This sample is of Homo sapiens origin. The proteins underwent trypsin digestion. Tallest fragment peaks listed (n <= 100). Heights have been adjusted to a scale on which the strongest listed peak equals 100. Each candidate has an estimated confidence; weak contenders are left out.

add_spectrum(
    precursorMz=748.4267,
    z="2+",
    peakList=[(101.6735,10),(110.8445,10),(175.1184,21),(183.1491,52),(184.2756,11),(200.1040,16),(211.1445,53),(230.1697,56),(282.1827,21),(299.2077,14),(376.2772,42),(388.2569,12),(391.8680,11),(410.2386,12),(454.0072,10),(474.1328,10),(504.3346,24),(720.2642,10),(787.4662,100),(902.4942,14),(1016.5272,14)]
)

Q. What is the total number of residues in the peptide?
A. Peptide length = 11 residues.

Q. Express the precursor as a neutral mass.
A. 1494.839 Da, found by subtracting 1.00728 from the m/z and multiplying the difference by 2.

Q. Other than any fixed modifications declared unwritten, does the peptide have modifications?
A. Yes - a TMT 6/10/11-plex tag on K11.

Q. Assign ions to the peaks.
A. y1 at 376.2772 | y2 at 504.3346 | y4 at 787.4662 | y5 at 902.4942 | b2 at 211.1445 | b3 at 282.1827 | b4 at 410.2386 | a2 at 183.1491 | int(AQ) at 200.1040 | intact tag at 230.1697

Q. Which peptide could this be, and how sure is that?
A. PLAQLADPWQK(tmt) (prob. 0.99)

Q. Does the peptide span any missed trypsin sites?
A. None present.